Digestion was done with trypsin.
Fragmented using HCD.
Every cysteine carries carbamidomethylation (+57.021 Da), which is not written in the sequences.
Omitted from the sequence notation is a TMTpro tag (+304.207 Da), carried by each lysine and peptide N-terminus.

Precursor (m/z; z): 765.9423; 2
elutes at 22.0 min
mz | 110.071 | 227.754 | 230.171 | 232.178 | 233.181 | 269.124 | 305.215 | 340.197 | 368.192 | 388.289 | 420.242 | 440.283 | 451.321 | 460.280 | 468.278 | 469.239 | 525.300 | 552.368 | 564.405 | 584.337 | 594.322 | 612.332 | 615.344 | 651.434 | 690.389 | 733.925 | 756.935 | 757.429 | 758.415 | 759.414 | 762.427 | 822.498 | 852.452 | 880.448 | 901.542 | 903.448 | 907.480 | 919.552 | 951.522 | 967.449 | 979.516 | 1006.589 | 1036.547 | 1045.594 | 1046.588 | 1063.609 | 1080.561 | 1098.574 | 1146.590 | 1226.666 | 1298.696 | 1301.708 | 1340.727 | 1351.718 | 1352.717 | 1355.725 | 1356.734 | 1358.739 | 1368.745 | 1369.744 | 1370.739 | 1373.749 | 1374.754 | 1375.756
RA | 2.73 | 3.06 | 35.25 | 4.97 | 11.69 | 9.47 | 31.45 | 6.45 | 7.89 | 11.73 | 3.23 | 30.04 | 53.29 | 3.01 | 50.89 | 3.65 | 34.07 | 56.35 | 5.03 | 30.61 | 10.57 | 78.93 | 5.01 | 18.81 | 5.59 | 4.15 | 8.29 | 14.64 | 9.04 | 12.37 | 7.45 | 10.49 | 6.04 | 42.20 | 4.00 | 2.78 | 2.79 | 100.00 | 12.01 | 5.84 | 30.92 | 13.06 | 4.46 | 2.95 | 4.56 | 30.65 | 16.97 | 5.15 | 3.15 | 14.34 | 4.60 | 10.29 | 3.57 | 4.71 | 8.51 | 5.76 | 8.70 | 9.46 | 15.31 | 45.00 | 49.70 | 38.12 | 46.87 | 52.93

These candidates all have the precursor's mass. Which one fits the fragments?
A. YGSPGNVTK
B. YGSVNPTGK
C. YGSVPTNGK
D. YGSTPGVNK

Select A (YGSPGNVTK). Totals of matched b and y ions: 14 for A, 9 for B, 9 for C and 9 for D.

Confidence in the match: 99%
Marked peaks: y1 = 451.321; y2 = 552.368; y3 = 651.434; y5 = 822.498; y6 = 919.552; y6^2 = 460.280; y7 = 1006.589; y8 = 1063.609; b1 = 468.278; b2 = 525.300; b3 = 612.332; b6 = 880.448; b7 = 979.516; b8 = 1080.561; y6-H2O = 901.542; y8-H2O = 1045.594; y8-NH3 = 1046.588; b3-H2O = 594.322; a1 = 440.283; a3 = 584.337; a6 = 852.452; a7 = 951.522; precursor-H2O^2 = 756.935; precursor-NH3^2 = 757.429; internal-PGN = 269.124; internal-PGNV = 368.192; internal-PGNVT = 469.239; intact tag = 305.215